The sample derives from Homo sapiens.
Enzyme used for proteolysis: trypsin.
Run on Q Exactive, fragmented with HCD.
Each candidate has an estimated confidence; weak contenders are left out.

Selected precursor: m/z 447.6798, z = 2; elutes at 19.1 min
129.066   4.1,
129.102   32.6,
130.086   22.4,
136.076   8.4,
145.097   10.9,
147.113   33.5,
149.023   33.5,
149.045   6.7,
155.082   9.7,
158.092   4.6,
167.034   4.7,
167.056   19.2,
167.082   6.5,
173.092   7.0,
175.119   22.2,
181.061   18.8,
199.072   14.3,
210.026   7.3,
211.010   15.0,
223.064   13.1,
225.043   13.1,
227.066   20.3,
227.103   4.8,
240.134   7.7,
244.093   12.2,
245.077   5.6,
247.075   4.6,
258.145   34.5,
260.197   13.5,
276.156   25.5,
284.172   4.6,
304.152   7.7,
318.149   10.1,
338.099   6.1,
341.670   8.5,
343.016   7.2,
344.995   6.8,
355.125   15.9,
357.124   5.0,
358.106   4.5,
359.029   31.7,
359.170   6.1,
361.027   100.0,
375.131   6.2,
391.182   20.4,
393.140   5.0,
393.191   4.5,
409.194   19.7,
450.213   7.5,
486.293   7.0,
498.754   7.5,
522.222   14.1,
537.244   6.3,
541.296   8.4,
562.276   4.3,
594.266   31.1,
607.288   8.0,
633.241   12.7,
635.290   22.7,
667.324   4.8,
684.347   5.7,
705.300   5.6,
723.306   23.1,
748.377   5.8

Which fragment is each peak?
y2-H2O (258.145); y1 (147.113); y1-H2O (129.102); y2 (276.156); y1-NH3 (130.086); y3 (391.182); b2-H2O (227.066); b3-H2O (355.125); y4 (522.222); DQM internal (375.131); b2 (245.077)

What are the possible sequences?
EDQMDEK - 0.98
Likely also present: HRDPELK, 2+, precursor 447.74. Ions: y2 (260.197); b3 (409.194); y4 (486.293); b5 (635.290); b6 (748.377)